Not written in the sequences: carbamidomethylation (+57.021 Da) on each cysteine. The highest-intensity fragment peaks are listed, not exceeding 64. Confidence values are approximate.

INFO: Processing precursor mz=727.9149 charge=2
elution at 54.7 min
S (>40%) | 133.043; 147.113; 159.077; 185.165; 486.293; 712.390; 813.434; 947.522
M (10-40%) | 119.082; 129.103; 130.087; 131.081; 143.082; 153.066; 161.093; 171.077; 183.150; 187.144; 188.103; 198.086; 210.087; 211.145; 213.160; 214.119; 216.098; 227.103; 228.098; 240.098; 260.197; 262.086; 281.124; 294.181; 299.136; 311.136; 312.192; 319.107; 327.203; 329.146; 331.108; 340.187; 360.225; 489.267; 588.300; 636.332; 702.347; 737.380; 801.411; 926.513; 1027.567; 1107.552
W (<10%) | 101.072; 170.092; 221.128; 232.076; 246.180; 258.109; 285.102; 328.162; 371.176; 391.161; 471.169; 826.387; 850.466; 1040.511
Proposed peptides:
- LVNTTITPEPELK [99%]
Modifications: none
Chemical formula: C65H111N15O22
Calculated monoisotopic mass: 1453.8028 Da
Error: +8.5 ppm
Explained intensity: 35%
Backbone bonds with an ion: 9 of 12
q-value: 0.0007
Protein: Leucine zipper protein 1 (LUZP1, A0ABI7ZYW3)
Residues: 675-687
Taxon: Felis catus
Stretches of unproven order: L1-V2, P8-E9, P10-E11
Fragment matches: y1-H2O 129.10, y1-NH3 130.09, y1 147.11, a2 185.17, b2 213.16, y2 260.20, internal ITP-H2O 294.18, internal ITP 312.19, b3 327.20, internal PEL 340.19, y4 486.29, y6 712.39, y7 813.43, y8 926.51, y9 1027.57
Apparently also in the isolation window: ASSTCPLTFENVK/2 at m/z 727.35, with b2 159.08, y2 246.18, y3 360.23, y4 489.27, y5 636.33, y6 737.38, y7 850.47, y8 947.52, y9 1107.55

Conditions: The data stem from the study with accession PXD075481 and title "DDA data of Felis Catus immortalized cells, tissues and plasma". Organism of origin: Felis catus. Sample conditions: material: brain tissue; health: healthy. Digested with trypsin. Acquisition details: instrument Q Exactive HF, fragmentation HCD.